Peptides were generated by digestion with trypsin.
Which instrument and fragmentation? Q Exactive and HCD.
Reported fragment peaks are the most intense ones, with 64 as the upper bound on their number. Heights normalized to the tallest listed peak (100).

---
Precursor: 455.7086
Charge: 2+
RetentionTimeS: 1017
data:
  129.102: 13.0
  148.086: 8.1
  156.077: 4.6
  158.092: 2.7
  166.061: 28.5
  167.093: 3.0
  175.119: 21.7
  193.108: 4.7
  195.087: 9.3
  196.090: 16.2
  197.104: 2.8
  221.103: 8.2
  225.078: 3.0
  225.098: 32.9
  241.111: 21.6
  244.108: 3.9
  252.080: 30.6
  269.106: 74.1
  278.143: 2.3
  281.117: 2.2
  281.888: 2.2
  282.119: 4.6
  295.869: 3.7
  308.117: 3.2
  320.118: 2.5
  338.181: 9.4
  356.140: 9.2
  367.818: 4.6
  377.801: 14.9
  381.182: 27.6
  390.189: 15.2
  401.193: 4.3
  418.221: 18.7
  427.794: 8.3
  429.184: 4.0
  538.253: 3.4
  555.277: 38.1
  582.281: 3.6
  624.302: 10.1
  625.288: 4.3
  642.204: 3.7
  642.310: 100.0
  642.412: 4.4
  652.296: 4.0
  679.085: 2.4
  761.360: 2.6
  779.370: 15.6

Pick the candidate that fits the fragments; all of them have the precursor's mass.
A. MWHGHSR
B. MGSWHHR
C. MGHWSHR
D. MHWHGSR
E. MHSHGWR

E, that is, MHSHGWR. The b and y ions that match come to 3 for A, 3 for B, 3 for C, 5 for D and 9 for E.

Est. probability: 99%
Peak labels: 642.310 y5, 269.106 b2, 555.277 y4, 225.098 internal HS, 381.182 y6-H2O^2, 175.119 y1, 241.111 a2, 418.221 y3, 779.370 y6, 390.189 y6^2, 624.302 y5-H2O, 195.087 internal HG, 356.140 b3, 282.119 internal SHG, 625.288 y5-NH3, 401.193 y3-NH3, 244.108 internal GW, 538.253 y4-NH3, 167.093 internal HG-CO, 197.104 internal HS-CO, 158.092 y1-NH3, 761.360 y6-H2O, 278.143 y4^2